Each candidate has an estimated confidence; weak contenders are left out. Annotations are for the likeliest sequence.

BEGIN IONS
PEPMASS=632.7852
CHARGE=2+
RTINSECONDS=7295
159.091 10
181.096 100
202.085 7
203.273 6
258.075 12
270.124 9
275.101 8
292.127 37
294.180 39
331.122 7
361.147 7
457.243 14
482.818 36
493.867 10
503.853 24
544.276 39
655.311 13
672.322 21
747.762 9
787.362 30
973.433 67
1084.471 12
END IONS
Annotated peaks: 294.180: y2+; 457.243: y3+; 544.276: y4+; 672.322: y5+; 787.362: y6+; 973.433: y7+; 292.127: b2+; 655.311: y5-NH3+; 1084.471: y8-NH3+; 275.101: b2-NH3+; 331.122: int DQS; 159.091: imm W
Peptide call: YQWDQSYFK, firm
PTMs: none
Calculated mass: 1263.5560 Da
Cleavages seen: 6 of 8
Observed mass: 1263.556 Da
Order not fixed by the main ion series: Y1-Q2, F8-K9

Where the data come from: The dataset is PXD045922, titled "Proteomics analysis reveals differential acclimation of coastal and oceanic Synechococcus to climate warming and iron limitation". Cells filtered onto 0.2 µm filters, proteins extracted in HEPES buffer and digested with trypsin on magnetic beads; nano reverse-phase C18 LC with 220 min gradient on Q Exactive, data-dependent top-15 MS/MS; spectral counting. Peptides were generated by digestion with trypsin. Which instrument? Q Exactive.